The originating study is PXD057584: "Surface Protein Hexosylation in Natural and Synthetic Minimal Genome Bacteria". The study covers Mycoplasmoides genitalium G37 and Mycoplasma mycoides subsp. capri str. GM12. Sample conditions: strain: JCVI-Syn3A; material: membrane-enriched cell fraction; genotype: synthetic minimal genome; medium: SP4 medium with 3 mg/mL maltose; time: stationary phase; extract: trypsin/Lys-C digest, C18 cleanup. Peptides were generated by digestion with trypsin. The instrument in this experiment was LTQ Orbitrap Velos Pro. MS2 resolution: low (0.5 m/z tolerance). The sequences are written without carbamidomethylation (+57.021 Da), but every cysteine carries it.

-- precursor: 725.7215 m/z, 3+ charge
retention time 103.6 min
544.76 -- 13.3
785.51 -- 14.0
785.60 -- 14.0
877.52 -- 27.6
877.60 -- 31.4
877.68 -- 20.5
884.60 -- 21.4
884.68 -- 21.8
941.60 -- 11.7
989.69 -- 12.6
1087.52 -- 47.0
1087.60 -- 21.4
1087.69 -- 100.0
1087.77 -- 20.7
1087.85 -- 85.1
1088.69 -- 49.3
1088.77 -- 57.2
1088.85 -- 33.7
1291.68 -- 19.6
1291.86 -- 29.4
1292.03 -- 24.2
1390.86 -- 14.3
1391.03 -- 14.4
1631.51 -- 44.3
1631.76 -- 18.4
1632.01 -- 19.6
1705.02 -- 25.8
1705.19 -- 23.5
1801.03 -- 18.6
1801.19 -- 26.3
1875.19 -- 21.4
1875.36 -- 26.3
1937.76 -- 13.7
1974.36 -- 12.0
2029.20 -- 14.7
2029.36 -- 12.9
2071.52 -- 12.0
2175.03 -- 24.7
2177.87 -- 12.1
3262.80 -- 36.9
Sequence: SNVGITNVVGFPLGACLTEVK
How sure: 99%
Could also be: nothing close
PTMs: only the fixed ones; Calculated monoisotopic mass: 2174.1405 Da; Precursor mass error: +1.0 ppm; Explained intensity: 32%; Cleavages seen: 10 of 20; Termini: one end was not made by the enzyme; Order taken from the database: S1-N2, G4-I5, T6-V8, P12-L13, G14-T18, E19-V20
Peak labels: 544.76 y_10^2; 785.51 b_8; 877.60 y_8; 884.68 b_9; 941.60 b_10; 1087.69 y_10; 1291.86 y_12; 1391.03 y_13; 1705.02 y_16; 1801.19 b_18; 1875.36 y_18; 1974.36 y_19; 2029.20 b_20